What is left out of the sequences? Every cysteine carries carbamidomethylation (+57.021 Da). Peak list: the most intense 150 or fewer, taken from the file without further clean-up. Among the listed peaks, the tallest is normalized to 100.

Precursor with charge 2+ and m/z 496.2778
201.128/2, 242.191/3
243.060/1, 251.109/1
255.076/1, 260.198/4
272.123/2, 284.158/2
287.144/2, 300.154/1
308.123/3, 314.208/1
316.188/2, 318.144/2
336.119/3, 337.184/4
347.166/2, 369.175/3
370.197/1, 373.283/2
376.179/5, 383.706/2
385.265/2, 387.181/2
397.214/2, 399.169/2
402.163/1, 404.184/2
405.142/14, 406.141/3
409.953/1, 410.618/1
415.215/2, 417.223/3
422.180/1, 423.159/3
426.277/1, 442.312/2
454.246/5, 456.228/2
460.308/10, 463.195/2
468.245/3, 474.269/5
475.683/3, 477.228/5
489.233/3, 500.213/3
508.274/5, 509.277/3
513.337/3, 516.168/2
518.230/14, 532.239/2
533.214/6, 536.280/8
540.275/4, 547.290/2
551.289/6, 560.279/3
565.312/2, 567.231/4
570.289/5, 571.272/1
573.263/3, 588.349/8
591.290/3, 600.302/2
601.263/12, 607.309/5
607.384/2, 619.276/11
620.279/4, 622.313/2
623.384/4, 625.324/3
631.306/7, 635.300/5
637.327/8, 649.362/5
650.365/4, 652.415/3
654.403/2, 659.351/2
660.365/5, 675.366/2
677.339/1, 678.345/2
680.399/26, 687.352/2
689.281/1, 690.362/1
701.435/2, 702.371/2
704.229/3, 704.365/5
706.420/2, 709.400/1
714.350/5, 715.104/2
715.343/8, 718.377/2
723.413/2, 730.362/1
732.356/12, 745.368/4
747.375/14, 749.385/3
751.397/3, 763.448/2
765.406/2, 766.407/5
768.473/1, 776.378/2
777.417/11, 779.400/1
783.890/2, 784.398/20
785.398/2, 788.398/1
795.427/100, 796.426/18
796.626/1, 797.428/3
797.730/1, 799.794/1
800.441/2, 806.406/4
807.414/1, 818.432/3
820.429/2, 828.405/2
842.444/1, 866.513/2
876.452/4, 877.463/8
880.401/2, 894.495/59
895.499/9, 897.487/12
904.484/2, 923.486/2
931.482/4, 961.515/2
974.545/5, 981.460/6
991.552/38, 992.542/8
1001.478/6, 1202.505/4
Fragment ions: 260.198 y2 | 272.123 internal VDG | 284.158 a3 | 308.123 internal GYS | 314.208 internal SLL | 336.119 internal DGY | 369.175 b4 | 373.283 y3 | 442.312 y4-H2O | 460.308 y4 | 532.239 b5 | 601.263 b6-H2O | 619.276 b6 | 620.279 b6 13C | 623.384 y5 | 680.399 y6 | 704.365 a7 | 714.350 b7-H2O | 732.356 b7 | 777.417 y7-H2O | 795.427 y7 | 796.426 y7 13C | 797.428 y7 13C2 | 877.463 y8-NH3 | 894.495 y8 | 895.499 y8 13C | 991.552 precursor
Top hit: PVDGYSLLK, 99%
Mods: none
Monoisotopic mass: 990.5386 Da
Mass error: +2.5 ppm
Specificity: one end was not made by the enzyme
Residues the ladder does not order: L8-K9

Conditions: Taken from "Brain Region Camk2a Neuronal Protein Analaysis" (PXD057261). Source organism: Mus musculus. Brain tissue sonicated in urea/SDS lysis buffer, lipid and nucleic acid removal, pre-clearing, enrichment of azide-labelled proteins on DBCO agarose beads, digestion, desalting; nanoElute C18 25 cm, 32 min gradient, timsTOF Pro DDA-PASEF. Recorded for this sample: extract: BONCAT-labelled protein enrichment (DBCO beads). Proteins were cut into peptides with trypsin. Acquisition instrument: timsTOF Pro.